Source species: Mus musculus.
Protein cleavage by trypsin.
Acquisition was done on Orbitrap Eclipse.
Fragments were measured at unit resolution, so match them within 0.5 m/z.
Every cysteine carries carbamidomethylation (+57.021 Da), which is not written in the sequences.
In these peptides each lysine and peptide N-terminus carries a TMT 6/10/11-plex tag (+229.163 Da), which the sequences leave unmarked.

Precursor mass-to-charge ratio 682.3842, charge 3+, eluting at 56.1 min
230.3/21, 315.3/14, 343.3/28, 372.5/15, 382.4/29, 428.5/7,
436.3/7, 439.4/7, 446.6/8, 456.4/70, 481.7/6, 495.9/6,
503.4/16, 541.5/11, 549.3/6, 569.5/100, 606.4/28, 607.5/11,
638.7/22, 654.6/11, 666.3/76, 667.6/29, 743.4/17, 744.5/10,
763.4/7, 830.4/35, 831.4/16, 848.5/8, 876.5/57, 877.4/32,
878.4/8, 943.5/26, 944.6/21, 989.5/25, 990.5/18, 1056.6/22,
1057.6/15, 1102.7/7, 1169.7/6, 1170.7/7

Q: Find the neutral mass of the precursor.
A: 2044.131 Da, the result of (m/z minus 1.00728) times 3.

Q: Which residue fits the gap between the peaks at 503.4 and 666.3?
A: Observed difference: 162.9. Matching residue: tyrosine (Y). Residue mass: 163.1.

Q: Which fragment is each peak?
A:
| m/z | ion |
|---|---|
| 666.3 | b4 |
| 876.5 | b6 |
| 830.4 | y8 |
| 877.4 | b6 isotope |
| 382.4 | b5(2+) |
| 606.4 | y6 |
| 943.5 | y9 |
| 989.5 | b7 |
| 1056.6 | y10 |
| 990.5 | b7 isotope |
| 743.4 | y7 |
| 831.4 | y8 isotope |
| 503.4 | b3 |
| 1057.6 | y10 isotope |
| 372.5 | y7(2+) |
| 315.3 | y9(3+) |
| 607.5 | y6 isotope |
| 744.5 | y7 isotope |
| 848.5 | a6 |
| 428.5 | y12(3+) |
| 763.4 | b5 |
| 436.3 | y4 |
| 1102.7 | b8 |
| 549.3 | y5 |
| 1169.7 | y11 |

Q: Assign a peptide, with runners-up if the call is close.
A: ESGYPLIILSHGLGGFR
Match probability: 0.99
Alternative assignments: none in contention

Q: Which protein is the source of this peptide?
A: Platelet-activating factor acetylhydrolase 2, cytoplasmic (Pafah2, Q8VDG7), residues 97 to 113.